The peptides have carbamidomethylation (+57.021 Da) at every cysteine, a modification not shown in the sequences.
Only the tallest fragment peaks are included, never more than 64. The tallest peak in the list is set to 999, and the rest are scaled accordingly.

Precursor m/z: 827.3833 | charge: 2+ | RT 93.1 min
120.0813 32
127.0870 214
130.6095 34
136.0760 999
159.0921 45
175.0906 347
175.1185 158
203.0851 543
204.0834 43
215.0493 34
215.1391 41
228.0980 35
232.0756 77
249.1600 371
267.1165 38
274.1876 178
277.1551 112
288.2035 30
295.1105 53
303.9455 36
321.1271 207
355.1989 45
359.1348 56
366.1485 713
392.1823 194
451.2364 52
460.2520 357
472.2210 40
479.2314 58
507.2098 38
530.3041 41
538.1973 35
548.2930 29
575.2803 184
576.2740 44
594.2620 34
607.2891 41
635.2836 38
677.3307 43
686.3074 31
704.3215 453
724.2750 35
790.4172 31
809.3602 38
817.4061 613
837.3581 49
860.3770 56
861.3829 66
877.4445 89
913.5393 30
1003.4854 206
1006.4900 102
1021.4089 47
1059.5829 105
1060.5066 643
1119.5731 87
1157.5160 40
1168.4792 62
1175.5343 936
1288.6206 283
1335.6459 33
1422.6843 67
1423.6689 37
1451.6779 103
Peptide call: AMYIDGWIEDGEVR
Chance of being right: 99%
Mods: none
Elemental formula: C73H108N18O24S
Error: +1.0 ppm
Cleavages seen: 11 of 13
Protein match: Calcium-activated chloride channel regulator 1 (Clca1, Q9D7Z6)
Protein positions: 696-709
Peak assignments:
120.0813 32 ?
127.0870 214 ?
130.6095 34 ?
136.0760 999 Y immonium
159.0921 45 W immonium
175.0906 347 a2
175.1185 158 y1
203.0851 543 b2
204.0834 43 ?
215.0493 34 ?
215.1391 41 ?
228.0980 35 ?
232.0756 77 ?
249.1600 371 internal YI-CO
267.1165 38 internal MY-CO
274.1876 178 y2
277.1551 112 internal YI
288.2035 30 ?
295.1105 53 internal MY
303.9455 36 ?
321.1271 207 ?
355.1989 45 ?
359.1348 56 internal DGW
366.1485 713 b3
392.1823 194 internal YID
451.2364 52 a4
460.2520 357 y4
472.2210 40 internal IDGW
479.2314 58 b4
507.2098 38 ?
530.3041 41 ?
538.1973 35 ?
548.2930 29 ?
575.2803 184 y5
576.2740 44 ?
594.2620 34 b5
607.2891 41 ?
635.2836 38 ?
677.3307 43 ?
686.3074 31 y6-H2O
704.3215 453 y6
724.2750 35 ?
790.4172 31 ?
809.3602 38 a7
817.4061 613 y7
837.3581 49 b7
860.3770 56 ?
861.3829 66 ?
877.4445 89 ?
913.5393 30 ?
1003.4854 206 y8
1006.4900 102 ?
1021.4089 47 ?
1059.5829 105 ?
1060.5066 643 y9
1119.5731 87 ?
1157.5160 40 y10-H2O
1168.4792 62 ?
1175.5343 936 y10
1288.6206 283 y11
1335.6459 33 ?
1422.6843 67 ?
1423.6689 37 ?
1451.6779 103 y12

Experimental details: The sample originates from Mus musculus. The sample: genotype: wild type; health: healthy. Protease: trypsin. Instrument: Q Exactive HF-X (fragmentation by HCD).